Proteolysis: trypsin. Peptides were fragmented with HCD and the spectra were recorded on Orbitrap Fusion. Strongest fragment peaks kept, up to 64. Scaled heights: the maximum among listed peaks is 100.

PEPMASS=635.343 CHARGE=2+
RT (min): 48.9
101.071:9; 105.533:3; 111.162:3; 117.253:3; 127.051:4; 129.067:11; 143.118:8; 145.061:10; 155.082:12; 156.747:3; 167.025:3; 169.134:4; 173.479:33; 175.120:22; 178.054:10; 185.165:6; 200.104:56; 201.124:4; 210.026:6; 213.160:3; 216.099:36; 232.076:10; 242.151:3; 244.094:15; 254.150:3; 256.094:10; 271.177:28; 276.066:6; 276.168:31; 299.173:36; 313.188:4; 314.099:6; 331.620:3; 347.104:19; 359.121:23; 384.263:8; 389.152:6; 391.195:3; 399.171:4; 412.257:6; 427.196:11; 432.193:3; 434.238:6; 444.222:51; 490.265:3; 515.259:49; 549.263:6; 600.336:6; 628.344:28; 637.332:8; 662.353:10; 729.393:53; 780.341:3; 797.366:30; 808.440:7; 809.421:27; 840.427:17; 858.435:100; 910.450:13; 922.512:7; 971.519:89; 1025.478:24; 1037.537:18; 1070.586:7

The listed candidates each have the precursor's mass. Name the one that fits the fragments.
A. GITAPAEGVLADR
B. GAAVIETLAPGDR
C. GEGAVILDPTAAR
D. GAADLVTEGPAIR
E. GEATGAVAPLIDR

Final answer: B, GAAVIETLAPGDR.

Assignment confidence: 0.99
Assignments: a(2) at 101.071 | b(2) at 129.067 | int PG at 155.082 | y(1) at 175.120 | int VI-CO at 185.165 | b(3) at 200.104 | int VI at 213.160 | int AAV at 242.151 | a(4) at 271.177 | b(4) at 299.173 | a(5) at 384.263 | b(5) at 412.257 | y(4)-NH3 at 427.196 | y(4) at 444.222 | y(5) at 515.259 | y(6) at 628.344 | y(7) at 729.393 | y(8)-H2O at 840.427 | y(8) at 858.435 | y(9) at 971.519 | y(10) at 1070.586